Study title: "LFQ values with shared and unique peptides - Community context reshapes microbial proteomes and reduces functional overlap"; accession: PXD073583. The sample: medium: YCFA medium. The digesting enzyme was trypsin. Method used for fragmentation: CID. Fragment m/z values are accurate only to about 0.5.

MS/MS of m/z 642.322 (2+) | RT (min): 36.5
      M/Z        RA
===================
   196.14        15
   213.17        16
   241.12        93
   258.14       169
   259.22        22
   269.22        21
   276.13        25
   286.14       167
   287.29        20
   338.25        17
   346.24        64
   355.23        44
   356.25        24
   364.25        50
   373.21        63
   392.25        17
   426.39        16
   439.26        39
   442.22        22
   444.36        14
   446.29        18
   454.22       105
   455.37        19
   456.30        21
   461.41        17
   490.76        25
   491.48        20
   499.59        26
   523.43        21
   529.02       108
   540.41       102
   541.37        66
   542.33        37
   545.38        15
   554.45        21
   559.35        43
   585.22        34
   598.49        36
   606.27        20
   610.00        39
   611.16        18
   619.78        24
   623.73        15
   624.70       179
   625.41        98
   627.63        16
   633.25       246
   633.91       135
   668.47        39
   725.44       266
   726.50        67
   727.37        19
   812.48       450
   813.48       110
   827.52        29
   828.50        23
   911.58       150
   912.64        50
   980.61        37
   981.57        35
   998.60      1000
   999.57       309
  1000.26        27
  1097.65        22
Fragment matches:
a2 or y2-H2O	258.14
b2-NH3	269.22
y2	276.13
b2	286.14
b3-H2O	355.23
b3	373.21
y3	439.26
b4-H2O	454.22
b4-H2O 13C	455.37
y8²⁺	456.30
y4	540.41
b5	559.35
b6-H2O	598.49
prec-H2O²⁺	633.25
y5	668.47
y6	725.44
y7	812.48
y7 13C	813.48
b8-H2O	827.52
y8	911.58
y8 13C	912.64
y9	998.60
y9 13C	999.57
y10	1097.65
Shortlist: {"WVSVSGQTYTR": "almost certain"}
Mods: none; Chemical formula: C57H86N16O18; Theoretical neutral mass: 1282.6306 Da; Explained intensity: 69%; Cleavages seen: 9 of 10; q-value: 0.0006; Protein: Adenylosuccinate lyase (SAMN02745229_01480, A0A1M5YGV9); Order taken from the database: T10-R11